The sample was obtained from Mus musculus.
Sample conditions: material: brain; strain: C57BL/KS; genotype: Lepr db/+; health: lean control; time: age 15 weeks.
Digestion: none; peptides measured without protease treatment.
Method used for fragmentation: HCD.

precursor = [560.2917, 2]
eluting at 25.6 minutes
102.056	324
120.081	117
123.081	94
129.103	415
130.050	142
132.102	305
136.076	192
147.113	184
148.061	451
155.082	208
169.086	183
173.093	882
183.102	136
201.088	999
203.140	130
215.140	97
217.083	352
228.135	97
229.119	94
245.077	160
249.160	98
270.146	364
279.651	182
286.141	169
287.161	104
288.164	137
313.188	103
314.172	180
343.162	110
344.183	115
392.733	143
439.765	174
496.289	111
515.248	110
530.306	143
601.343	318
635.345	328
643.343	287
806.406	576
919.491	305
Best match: AEIYKNGPVE (very strong)
PTMs: none
Monoisotopic mass: 1118.5608 Da
Error: +7.2 ppm
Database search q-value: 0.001
Source protein: Cathepsin B (Ctsb, P10605)
Location: 241-250
Precursor neutral mass: 1118.569 Da
Ions assigned: 102.056 -> immonium E; 130.050 -> y1-H2O; 136.076 -> immonium Y; 148.061 -> y1; 155.082 -> GP internal; 173.093 -> a2; 201.088 -> b2; 229.119 -> y2-H2O; 314.172 -> b3; 344.183 -> y3; 515.248 -> y5; 643.343 -> y6; 806.406 -> y7; 919.491 -> y8